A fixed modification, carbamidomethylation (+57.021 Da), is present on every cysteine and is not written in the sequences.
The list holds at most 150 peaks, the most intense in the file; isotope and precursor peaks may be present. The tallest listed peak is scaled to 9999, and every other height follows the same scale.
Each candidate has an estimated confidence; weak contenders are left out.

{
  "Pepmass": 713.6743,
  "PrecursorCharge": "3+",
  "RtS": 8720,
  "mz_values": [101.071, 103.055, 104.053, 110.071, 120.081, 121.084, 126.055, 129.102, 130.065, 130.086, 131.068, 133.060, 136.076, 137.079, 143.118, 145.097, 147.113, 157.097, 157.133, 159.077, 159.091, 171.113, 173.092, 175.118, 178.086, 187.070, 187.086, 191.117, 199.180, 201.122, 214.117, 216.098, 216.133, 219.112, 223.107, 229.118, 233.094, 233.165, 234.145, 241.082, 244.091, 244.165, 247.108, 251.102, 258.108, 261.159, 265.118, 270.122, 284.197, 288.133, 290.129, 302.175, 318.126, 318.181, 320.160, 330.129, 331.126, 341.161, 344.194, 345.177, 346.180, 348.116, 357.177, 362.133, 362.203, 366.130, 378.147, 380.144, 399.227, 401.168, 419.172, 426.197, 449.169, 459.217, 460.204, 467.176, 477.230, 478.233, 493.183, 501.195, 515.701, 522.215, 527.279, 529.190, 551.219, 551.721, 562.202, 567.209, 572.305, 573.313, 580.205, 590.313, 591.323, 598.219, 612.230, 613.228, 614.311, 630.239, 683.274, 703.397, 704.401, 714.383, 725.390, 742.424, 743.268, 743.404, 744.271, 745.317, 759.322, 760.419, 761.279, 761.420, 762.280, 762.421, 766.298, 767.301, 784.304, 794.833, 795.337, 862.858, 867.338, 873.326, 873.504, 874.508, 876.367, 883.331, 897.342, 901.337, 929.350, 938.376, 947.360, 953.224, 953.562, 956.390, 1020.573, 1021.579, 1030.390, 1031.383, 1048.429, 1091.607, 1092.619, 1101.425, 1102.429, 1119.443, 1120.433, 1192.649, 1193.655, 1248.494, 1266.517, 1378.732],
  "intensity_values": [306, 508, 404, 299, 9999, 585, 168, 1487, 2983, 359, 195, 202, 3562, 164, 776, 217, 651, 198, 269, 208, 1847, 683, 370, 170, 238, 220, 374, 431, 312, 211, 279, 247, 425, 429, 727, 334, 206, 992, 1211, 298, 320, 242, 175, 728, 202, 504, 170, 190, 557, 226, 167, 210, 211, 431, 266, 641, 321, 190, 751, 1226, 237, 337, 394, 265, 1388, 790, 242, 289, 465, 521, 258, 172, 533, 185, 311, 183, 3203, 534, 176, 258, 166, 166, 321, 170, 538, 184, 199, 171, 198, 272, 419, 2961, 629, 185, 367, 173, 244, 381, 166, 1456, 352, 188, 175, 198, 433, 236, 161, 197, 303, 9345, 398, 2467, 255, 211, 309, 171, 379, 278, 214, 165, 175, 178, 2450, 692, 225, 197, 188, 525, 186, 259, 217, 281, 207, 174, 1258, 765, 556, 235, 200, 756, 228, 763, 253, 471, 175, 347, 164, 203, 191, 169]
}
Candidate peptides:
1. YSDYTMWTAFLGLLDQSK (0.99)
Mods: none; Chemical formula: C99H143N21O30S; Precursor mass error: -0.9 ppm; Explained intensity: 78%; Bond coverage: 16 of 17; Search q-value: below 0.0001; Protein: Suppressor of tumorigenicity 14 protein homolog (St14, P56677); Protein positions: 666-683
Ions assigned: 120.081 = imm(F); 760.419 = y(7); 136.076 = imm(Y); 477.230 = y(4); 590.313 = y(5); 761.420 = y(7) M+1; 873.504 = y(8); 159.091 = imm(W); 129.102 = y(1)-H2O; 703.397 = y(6); 362.203 = y(3); 1020.573 = y(9); 345.177 = y(3)-NH3; 234.145 = y(2); 233.165 = FL-CO internal; 366.130 = b(3); 143.118 = LG-CO internal; 1021.579 = y(9) M+1; 1101.425 = b(9)-H2O; 1091.607 = y(10); 344.194 = y(3)-H2O; 251.102 = b(2); 223.107 = a(2); 874.508 = y(8) M+1; 171.113 = LG internal; 147.113 = y(1); 121.084 = imm(F) M+1; 284.197 = LGL internal; 1030.390 = b(8)-H2O; 478.233 = y(4) M+1; 261.159 = FL internal; 1119.443 = b(9); 399.227 = GLLD internal; 743.268 = b(6)-H2O; 191.117 = AF-CO internal; 318.181 = FLG internal; 219.112 = AF internal; 216.133 = y(2)-H2O; 104.053 = imm(M); 761.279 = b(6); 357.177 = LDQ internal; 630.239 = b(5); 173.092 = y(3)-NH3++; 612.230 = b(5)-H2O; 130.086 = y(1)-NH3; 704.401 = y(6) M+1; 1192.649 = y(11); 348.116 = b(3)-H2O; 229.118 = LD internal; 331.126 = DQS internal; 244.091 = DQ internal; 460.204 = y(4)-NH3; 101.071 = imm(Q); 380.144 = DYT internal; 320.160 = TAF internal; 362.133 = DYT-H2O internal; 501.195 = a(4); 419.172 = TMW internal; 762.280 = b(6) M+1; 1102.429 = b(9)-H2O M+1; 216.098 = QS internal; 346.180 = y(3)-NH3 M+1; 1092.619 = y(10) M+1; 288.133 = WT internal; 947.360 = b(7); 201.122 = LD-CO internal; 318.126 = MW internal; 762.421 = y(7) M+2; 233.094 = b(2)-H2O; 1248.494 = b(10)-H2O; 572.305 = y(5)-H2O; 1266.517 = b(10); 270.122 = WT-H2O internal; 929.350 = b(7)-H2O; 459.217 = y(4)-H2O; 467.176 = SDYT internal; 247.108 = YT-H2O internal; 265.118 = YT internal; 529.190 = b(4); 1378.732 = y(12); 290.129 = MW-CO internal; 1193.655 = y(11) M+1; 137.079 = imm(Y) M+1; 744.271 = b(6)-H2O M+1

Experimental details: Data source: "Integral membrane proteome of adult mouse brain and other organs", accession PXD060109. Species sampled: Mus musculus. Enzymatic digestion was performed using trypsin.